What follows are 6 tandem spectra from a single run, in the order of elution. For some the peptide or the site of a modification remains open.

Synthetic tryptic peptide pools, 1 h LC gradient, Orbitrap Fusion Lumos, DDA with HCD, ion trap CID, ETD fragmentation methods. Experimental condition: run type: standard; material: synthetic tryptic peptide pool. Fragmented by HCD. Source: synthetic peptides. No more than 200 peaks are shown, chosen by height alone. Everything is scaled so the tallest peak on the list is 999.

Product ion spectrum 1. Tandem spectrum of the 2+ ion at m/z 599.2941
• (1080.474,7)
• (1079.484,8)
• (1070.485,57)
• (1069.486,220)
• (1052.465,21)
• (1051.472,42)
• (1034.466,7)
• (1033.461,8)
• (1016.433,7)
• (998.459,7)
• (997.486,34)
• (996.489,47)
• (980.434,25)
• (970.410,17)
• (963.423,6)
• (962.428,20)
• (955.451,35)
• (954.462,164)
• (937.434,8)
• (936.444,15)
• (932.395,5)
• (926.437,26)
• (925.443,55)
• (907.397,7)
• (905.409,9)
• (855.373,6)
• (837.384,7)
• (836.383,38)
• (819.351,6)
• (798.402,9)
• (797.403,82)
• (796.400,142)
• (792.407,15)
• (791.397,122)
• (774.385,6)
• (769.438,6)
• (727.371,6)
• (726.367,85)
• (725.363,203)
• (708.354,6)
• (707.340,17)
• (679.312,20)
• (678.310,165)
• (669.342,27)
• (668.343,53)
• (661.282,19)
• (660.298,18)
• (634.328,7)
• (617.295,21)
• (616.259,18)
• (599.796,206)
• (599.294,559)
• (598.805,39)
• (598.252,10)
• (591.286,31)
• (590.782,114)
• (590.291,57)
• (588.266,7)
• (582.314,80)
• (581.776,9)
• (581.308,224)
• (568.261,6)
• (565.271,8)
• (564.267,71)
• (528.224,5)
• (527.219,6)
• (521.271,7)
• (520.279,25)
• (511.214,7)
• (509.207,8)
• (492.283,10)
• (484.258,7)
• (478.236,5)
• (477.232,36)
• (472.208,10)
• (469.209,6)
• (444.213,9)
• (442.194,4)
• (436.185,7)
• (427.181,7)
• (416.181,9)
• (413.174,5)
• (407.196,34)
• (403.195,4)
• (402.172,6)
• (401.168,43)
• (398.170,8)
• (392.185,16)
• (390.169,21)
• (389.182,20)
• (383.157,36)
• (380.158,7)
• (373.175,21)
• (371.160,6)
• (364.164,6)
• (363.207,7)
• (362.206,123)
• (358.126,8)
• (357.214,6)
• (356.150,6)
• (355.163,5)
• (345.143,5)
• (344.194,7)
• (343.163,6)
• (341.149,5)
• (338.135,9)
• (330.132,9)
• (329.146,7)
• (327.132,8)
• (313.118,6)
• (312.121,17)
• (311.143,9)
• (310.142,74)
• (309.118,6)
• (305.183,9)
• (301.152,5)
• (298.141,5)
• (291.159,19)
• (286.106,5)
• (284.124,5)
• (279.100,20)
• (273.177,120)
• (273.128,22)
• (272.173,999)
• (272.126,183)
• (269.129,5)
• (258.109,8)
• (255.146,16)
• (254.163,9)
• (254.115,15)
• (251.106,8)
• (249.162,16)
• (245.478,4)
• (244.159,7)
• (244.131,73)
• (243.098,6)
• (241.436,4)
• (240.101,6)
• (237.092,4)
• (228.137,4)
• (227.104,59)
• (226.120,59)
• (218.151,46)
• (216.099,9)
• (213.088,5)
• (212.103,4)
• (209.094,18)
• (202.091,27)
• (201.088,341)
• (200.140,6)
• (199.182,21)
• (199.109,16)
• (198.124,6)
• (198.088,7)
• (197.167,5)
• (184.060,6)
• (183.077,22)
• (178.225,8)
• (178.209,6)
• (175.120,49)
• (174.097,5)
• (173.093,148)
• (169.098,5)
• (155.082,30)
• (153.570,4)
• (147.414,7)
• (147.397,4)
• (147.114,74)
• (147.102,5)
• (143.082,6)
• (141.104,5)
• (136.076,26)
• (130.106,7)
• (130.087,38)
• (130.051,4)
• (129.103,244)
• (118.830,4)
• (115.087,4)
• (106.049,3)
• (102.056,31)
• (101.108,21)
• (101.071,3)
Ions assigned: 147.11 y1 +K | 218.15 y2 +A | 305.18 y3 +S | 362.21 y4 +G | 477.23 y5 +D | 564.27 y6 +S | 678.31 y7 +N | 791.40 y8 +L | 954.46 y9 +Y | 1069.49 y10 +D | 244.13 b2 +KD | 407.20 b3 +Y | 520.28 b4 +L | 634.33 b5 +N | 836.38 b7 +SD | 980.43 b9 +GS | 1051.47 b10 +A | 129.10 y1-H2O | 130.09 y1-NH3 | 200.14 y2-H2O | 344.19 y4-H2O | 660.30 y7-H2O | 661.28 y7-NH3 | 936.44 y9-H2O | 937.43 y9-NH3 | 226.12 b2-H2O | 227.10 b2-NH3 | 389.18 b3-H2O | 390.17 b3-NH3 | 617.30 b5-NH3 | 819.35 b7-NH3 | 962.43 b9-H2O | 1033.46 b10-H2O | 101.11 a1 | 492.28 a4 | 590.29 precursor-H2O++ | 590.78 precursor-NH3++ | 599.29 precursor++ | 198.09 int(GSA-H2O) | 216.10 int(GSA) | 392.19 int(DYL) | 478.24 int(YLNS) | 136.08 imm(Y) | 130.11 y1-H2O isotope | 363.21 y4 isotope | 565.27 y6 isotope | 591.29 precursor-NH3++ isotope | 599.80 precursor++ isotope | 679.31 y7 isotope | 792.41 y8 isotope | 837.38 b7 isotope | 955.45 y9 isotope | 963.42 b9-H2O isotope | 1034.47 b10-H2O isotope | 1052.47 b10 isotope | 1070.49 y10 isotope
Proposed peptide: KDYLNSDGSAK [very strong]

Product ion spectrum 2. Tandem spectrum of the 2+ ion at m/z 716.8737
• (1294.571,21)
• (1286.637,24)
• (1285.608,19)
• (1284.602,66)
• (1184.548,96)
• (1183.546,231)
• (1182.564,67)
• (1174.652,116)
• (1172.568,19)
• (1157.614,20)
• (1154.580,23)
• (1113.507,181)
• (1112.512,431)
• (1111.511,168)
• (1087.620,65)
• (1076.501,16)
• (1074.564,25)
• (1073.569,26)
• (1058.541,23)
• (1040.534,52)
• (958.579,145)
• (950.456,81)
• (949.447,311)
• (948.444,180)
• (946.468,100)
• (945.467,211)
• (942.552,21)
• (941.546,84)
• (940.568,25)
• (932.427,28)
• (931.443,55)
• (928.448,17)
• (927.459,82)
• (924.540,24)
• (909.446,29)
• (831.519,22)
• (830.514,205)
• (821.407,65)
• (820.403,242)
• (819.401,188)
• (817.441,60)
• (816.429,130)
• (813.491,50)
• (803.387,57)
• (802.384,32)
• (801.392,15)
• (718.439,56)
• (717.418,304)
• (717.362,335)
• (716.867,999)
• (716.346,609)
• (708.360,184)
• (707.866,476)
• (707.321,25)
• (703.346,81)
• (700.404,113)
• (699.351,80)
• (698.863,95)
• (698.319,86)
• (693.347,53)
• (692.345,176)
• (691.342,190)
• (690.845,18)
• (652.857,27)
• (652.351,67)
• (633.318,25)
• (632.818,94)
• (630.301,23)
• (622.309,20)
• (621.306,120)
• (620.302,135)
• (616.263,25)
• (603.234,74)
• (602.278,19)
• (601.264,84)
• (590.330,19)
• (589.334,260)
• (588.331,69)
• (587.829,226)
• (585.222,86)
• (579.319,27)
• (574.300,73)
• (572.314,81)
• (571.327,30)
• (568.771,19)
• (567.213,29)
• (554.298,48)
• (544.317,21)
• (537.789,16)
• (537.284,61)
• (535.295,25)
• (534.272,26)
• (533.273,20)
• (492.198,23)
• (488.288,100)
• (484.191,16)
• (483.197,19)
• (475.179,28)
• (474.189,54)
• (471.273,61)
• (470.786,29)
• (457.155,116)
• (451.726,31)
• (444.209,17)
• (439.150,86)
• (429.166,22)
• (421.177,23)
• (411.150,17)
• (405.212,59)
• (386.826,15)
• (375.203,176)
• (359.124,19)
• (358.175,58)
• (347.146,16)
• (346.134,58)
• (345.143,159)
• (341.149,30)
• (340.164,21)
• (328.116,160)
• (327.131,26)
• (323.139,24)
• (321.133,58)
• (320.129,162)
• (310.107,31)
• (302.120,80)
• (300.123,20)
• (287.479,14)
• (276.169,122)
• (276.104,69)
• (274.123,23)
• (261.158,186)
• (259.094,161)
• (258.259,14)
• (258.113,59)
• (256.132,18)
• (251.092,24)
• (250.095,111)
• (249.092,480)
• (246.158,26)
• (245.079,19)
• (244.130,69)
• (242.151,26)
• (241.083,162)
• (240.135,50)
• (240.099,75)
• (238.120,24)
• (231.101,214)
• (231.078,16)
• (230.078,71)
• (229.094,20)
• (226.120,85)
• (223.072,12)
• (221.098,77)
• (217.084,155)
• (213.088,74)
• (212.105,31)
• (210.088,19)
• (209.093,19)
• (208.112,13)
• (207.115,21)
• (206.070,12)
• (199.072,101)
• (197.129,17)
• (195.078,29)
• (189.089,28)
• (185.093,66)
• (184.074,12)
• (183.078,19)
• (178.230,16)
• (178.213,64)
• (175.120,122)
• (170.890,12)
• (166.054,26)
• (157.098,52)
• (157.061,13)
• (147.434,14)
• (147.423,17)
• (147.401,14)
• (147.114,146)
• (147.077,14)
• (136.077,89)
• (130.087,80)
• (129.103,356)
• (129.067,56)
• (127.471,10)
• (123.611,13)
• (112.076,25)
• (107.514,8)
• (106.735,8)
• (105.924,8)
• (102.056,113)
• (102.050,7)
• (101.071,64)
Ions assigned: 147.11 y1 +K | 261.16 y2 +N | 375.20 y3 +N | 488.29 y4 +L | 589.33 y5 +T | 830.51 y7 +IK | 958.58 y8 +Q | 1087.62 y9 +E | 544.32 y9++ | 1174.65 y10 +S | 587.83 y10++ | 652.35 y11++ +E | 259.09 b2 +EE | 475.18 b4 +SE | 603.23 b5 +Q | 945.47 b8 +IKT | 1058.54 b9 +L | 1286.64 b11 +NN | 129.10 y1-H2O | 130.09 y1-NH3 | 244.13 y2-NH3 | 358.18 y3-NH3 | 571.33 y5-H2O | 572.31 y5-NH3 | 700.40 y6-NH3 | 813.49 y7-NH3 | 940.57 y8-H2O | 941.55 y8-NH3 | 470.79 y8-H2O++ | 1157.61 y10-NH3 | 579.32 y10-NH3++ | 241.08 b2-H2O | 328.12 b3-H2O | 457.16 b4-H2O | 585.22 b5-H2O | 927.46 b8-H2O | 1040.53 b9-H2O | 1154.58 b10-H2O | 102.06 a1 | 231.10 a2 | 707.87 precursor-H2O++ | 716.87 precursor++ | 189.09 int(ES-CO) | 199.07 int(ES-H2O) | 217.08 int(ES) | 229.09 int(NN) | 240.10 int(EQ-H2O) | 242.15 int(QI) | 258.11 int(EQ) | 327.13 int(SEQ-H2O) | 345.14 int(SEQ) | 346.13 int(ESE) | 474.19 int(ESEQ) | 101.07 imm(Q) | 588.33 y10++ isotope | 590.33 y5 isotope | 652.86 y11++ isotope | 708.36 precursor-H2O++ isotope | 717.36 precursor++ isotope | 831.52 y7 isotope | 928.45 b8-H2O isotope | 942.55 y8-NH3 isotope | 946.47 b8 isotope
Proposed peptide: EESEQIKTLNNK [very strong]

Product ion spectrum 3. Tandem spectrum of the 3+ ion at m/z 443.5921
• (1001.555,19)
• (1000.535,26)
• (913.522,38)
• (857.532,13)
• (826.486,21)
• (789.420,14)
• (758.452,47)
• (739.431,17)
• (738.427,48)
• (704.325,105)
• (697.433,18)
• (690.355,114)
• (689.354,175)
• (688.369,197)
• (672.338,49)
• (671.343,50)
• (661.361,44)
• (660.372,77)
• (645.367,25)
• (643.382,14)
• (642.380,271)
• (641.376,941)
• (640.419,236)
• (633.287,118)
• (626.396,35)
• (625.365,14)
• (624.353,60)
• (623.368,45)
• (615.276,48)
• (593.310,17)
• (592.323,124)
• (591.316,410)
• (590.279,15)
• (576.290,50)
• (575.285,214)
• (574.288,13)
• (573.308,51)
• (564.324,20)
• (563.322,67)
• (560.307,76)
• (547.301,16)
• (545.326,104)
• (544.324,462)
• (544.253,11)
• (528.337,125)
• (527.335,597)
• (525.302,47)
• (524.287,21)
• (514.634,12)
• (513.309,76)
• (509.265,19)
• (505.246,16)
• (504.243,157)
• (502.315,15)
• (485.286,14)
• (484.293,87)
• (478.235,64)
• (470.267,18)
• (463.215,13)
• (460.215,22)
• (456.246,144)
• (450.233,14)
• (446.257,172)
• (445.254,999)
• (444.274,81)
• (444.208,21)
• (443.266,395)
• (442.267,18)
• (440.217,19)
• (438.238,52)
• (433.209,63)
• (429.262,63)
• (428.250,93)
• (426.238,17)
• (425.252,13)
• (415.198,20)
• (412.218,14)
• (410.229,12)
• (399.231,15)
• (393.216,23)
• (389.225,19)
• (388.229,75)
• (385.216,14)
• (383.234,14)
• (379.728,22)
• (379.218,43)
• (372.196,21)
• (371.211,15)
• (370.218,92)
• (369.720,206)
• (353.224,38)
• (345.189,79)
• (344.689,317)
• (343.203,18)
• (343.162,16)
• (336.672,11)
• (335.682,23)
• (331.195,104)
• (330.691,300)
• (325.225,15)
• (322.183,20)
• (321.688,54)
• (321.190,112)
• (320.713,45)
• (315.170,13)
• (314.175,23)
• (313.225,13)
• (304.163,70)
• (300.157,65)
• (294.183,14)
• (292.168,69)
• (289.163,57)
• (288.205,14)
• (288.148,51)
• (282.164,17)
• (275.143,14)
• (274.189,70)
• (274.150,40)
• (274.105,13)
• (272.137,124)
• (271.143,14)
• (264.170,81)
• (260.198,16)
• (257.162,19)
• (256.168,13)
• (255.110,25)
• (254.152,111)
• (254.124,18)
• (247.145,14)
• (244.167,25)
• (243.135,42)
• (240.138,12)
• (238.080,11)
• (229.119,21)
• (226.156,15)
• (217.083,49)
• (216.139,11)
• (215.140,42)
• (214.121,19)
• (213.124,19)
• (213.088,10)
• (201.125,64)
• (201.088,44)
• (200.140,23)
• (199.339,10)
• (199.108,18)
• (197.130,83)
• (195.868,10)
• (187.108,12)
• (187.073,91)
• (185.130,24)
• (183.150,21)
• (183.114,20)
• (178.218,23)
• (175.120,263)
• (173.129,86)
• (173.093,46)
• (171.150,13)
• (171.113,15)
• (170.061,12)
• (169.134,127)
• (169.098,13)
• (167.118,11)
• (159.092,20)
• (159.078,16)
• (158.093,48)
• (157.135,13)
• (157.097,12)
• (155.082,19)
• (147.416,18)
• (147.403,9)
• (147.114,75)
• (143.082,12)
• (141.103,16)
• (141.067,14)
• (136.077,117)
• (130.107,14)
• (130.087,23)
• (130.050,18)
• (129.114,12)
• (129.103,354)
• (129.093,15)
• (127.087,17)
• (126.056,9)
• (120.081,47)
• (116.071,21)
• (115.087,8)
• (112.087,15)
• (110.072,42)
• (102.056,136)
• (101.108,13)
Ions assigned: 175.12 y1 +R | 274.19 y2 +V | 527.34 y5 +AT(-h2o)V | 264.17 y5++ | 640.42 y6 +L | 320.71 y6++ | 826.49 y8 +GE | 913.52 y9 +S | 560.31 b6 | 689.35 b7 +E | 158.09 y1-NH3 | 257.16 y2-NH3 | 213.12 b2-NH3 | 399.23 b4-NH3 | 671.34 b7-H2O | 101.11 a1 | 661.36 a7 | 102.06 imm(E) | 112.09 imm(R-NH3) | 129.11 imm(R) | 528.34 y5 isotope | 690.36 b7 isotope
Proposed peptide: KTVSSGELAT(-h2o)VVR [strong]

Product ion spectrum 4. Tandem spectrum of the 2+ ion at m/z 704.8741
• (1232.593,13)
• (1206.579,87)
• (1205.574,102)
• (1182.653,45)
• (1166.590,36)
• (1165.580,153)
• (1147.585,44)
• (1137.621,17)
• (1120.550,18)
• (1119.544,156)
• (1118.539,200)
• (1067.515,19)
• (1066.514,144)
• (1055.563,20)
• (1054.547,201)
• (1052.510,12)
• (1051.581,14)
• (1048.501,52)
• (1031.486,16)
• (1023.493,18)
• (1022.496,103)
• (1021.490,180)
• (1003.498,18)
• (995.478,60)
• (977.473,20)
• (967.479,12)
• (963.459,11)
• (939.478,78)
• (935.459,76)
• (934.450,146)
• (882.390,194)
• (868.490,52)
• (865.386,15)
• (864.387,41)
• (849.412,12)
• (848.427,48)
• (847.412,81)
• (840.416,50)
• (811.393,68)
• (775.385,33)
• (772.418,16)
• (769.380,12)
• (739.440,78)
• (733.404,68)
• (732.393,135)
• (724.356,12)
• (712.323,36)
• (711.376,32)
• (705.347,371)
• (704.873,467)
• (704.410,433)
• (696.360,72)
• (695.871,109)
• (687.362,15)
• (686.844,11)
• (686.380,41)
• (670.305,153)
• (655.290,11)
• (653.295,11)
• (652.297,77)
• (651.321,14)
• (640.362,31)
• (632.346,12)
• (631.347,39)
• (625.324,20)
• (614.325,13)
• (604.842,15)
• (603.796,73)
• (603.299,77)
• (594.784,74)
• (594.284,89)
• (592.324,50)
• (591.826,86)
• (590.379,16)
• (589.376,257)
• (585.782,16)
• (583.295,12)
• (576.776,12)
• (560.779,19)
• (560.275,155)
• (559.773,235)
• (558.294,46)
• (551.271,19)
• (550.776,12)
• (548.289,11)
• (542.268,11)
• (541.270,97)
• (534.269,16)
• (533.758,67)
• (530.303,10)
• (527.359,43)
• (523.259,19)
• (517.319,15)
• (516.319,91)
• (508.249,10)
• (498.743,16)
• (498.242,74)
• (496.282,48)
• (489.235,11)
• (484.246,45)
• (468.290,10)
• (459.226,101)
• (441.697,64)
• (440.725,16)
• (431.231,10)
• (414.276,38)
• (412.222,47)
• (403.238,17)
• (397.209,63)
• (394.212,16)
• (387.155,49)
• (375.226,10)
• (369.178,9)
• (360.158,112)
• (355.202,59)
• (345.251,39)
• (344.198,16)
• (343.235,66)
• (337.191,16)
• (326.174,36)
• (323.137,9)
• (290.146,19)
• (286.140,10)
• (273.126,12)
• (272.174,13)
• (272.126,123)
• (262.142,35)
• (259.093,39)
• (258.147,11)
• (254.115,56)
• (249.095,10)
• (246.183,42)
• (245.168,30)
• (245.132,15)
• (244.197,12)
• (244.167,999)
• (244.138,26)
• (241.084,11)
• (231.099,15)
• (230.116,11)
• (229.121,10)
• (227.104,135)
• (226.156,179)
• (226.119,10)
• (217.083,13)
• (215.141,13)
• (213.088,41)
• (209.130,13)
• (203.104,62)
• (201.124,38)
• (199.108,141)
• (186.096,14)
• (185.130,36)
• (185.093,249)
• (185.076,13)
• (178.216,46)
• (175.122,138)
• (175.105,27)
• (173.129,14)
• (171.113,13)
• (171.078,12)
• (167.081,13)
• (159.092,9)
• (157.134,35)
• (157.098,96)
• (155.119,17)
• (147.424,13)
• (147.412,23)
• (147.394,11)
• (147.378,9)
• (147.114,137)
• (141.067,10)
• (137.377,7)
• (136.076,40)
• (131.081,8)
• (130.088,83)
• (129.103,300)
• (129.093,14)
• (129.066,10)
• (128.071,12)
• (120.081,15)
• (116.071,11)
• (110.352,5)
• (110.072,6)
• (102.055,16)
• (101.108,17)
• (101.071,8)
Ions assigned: 147.11 y1 +K | 244.17 y2 +P | 343.24 y3 +V | 414.28 y4 +A | 527.36 y5 +I | 739.44 y7 +PD | 868.49 y8 +E | 1054.55 y10 +GE | 1182.65 y11 +K | 591.83 y11++ | 227.10 b2 +(+26)-EA | 355.20 b3 +K | 412.22 b4 +G | 541.27 b5 +E | 670.31 b6 +E | 882.39 b8 +PD | 441.70 b8++ | 995.48 b9 +I | 498.24 b9++ | 1066.51 b10 +A | 533.76 b10++ | 1165.58 b11 +V | 583.30 b11++ | 129.10 y1-H2O | 130.09 y1-NH3 | 226.16 y2-H2O | 337.19 b3-H2O | 394.21 b4-H2O | 523.26 b5-H2O | 652.30 b6-H2O | 864.39 b8-H2O | 977.47 b9-H2O | 489.24 b9-H2O++ | 1048.50 b10-H2O | 1147.59 b11-H2O | 128.07 a1 | 199.11 a2 | 967.48 a9 | 695.87 precursor-H2O++ | 696.36 precursor-NH3++ | 704.87 precursor++ | 157.13 int(IA-CO) | 171.11 int(AV) | 185.09 int(PD-CO) | 185.13 int(IA) | 201.12 int(DI-CO) | 213.09 int(PD) | 229.12 int(DI) | 231.10 int(EE-CO) | 241.08 int(EE-H2O) | 259.09 int(EE) | 326.17 int(PDI) | 397.21 int(PDIA) | 496.28 int(PDIAV) | 101.11 imm(K) | 102.06 imm(E) | 186.10 int(PD-CO) isotope | 245.17 y2 isotope | 498.74 b9++ isotope | 534.27 b10++ isotope | 542.27 b5 isotope | 592.32 y11++ isotope | 653.30 b6-H2O isotope | 865.39 b8-H2O isotope | 1055.56 y10 isotope | 1067.52 b10 isotope | 1166.59 b11 isotope
Proposed peptide: (+26)-EAKGEEPDIAVPK [moderate]

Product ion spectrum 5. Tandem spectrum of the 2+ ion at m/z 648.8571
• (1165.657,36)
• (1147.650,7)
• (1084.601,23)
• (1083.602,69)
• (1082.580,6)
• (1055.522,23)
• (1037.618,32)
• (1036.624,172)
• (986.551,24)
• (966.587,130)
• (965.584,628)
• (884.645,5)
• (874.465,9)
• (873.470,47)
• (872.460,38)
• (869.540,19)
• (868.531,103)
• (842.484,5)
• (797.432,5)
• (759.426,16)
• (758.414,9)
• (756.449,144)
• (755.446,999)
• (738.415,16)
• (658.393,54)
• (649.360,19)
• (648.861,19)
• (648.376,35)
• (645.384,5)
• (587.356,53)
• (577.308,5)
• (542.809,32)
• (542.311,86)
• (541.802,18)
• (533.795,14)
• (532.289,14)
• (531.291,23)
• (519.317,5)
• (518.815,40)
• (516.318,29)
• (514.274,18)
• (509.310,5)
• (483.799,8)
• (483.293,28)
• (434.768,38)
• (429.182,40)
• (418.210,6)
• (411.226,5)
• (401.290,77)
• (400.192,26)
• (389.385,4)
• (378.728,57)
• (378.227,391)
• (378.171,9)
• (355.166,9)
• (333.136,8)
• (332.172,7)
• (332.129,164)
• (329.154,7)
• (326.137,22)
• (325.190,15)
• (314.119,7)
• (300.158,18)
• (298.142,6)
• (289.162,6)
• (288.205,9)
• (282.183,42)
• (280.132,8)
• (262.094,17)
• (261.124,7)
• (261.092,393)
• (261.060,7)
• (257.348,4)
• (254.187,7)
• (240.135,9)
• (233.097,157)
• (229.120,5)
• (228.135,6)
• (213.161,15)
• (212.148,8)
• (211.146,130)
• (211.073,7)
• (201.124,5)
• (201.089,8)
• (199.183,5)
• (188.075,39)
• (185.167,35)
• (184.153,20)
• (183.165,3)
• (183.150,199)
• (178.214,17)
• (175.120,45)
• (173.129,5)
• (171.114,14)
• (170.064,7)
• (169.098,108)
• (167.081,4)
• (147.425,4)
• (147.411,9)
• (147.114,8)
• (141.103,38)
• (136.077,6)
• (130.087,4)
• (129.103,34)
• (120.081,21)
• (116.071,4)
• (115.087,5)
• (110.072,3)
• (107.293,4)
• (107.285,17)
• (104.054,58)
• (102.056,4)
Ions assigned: 755.45 y7 | 378.23 y7++ | 868.53 y8 +L | 434.77 y8++ | 965.58 y9 +P | 483.29 y9++ | 1036.62 y10 +A | 518.82 y10++ | 1165.66 y11 +E | 261.09 b2 +ME | 332.13 b3 +A | 429.18 b4 +P | 738.42 y7-NH3 | 1147.65 y11-H2O | 314.12 b3-H2O | 233.10 a2 | 648.86 precursor++ | 141.10 int(AP-CO) | 169.10 int(AP) | 183.15 int(PL-CO) | 201.09 int(EA) | 201.12 int(DI-CO) | 211.15 int(PL) | 229.12 int(DI) | 240.14 int(PAA) | 280.13 int(EAP-H2O) | 282.18 int(APL) | 298.14 int(EAP) | 300.16 int(ADI) | 355.17 int(PAAD) | 411.23 int(EAPL) | 102.06 imm(E) | 104.05 imm(M) | 184.15 int(PL-CO) isotope | 212.15 int(PL) isotope | 262.09 b2 isotope | 333.14 b3 isotope | 378.73 y7++ isotope | 483.80 y9++ isotope | 519.32 y10++ isotope | 649.36 precursor++ isotope | 756.45 y7 isotope | 869.54 y8 isotope | 966.59 y9 isotope | 1037.62 y10 isotope
Proposed peptide: MEAPLRPAADIL [weak]; alternatively MEAPLPRAADIL [very weak]

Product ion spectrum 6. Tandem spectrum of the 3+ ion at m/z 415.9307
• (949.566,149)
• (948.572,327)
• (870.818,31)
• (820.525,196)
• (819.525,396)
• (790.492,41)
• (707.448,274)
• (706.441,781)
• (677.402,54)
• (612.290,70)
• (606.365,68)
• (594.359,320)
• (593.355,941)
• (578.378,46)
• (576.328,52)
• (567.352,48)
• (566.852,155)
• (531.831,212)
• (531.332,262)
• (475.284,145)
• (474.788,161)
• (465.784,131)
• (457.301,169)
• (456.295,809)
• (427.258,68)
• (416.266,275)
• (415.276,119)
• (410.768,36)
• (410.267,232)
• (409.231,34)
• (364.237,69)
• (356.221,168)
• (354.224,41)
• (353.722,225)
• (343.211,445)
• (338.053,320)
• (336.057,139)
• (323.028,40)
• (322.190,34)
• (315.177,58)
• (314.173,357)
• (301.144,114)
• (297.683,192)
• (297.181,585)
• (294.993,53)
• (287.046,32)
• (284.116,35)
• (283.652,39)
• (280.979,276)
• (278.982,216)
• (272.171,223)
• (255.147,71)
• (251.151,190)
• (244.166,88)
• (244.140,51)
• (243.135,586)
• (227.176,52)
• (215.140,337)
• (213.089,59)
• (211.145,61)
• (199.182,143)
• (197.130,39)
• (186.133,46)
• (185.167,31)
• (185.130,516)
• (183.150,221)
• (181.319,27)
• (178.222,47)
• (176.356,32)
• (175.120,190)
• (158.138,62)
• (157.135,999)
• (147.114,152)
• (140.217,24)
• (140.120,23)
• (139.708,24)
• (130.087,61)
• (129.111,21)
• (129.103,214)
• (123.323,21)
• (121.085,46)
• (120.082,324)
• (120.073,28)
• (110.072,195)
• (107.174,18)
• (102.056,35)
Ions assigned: 175.12 y1 +R | 272.17 y2 +P | 343.21 y3 +A | 456.30 y4 +L | 593.36 y5 +H | 297.18 y5++ | 706.44 y6 +L | 353.72 y6++ | 819.53 y7 +I | 410.27 y7++ | 531.33 y9++ +EL | 185.13 b2 +AL | 314.17 b3 +E | 427.26 b4 +L | 790.49 b7 +ILH | 255.15 y2-NH3 | 576.33 y5-NH3 | 157.14 a2 | 199.18 int(LI-CO) | 215.14 int(LE-CO) | 227.18 int(LI) | 243.14 int(LE) | 251.15 int(LH) | 322.19 int(HLA) | 356.22 int(LEL) | 364.24 int(ILH) | 102.06 imm(E) | 110.07 imm(H) | 129.11 imm(R) | 158.14 a2 isotope | 186.13 b2 isotope | 244.14 int(LE) isotope | 297.68 y5++ isotope | 315.18 b3 isotope | 354.22 y6++ isotope | 410.77 y7++ isotope | 457.30 y4 isotope | 531.83 y9++ isotope | 594.36 y5 isotope | 707.45 y6 isotope | 820.53 y7 isotope
Proposed peptide: ALELILHLAPR [very strong]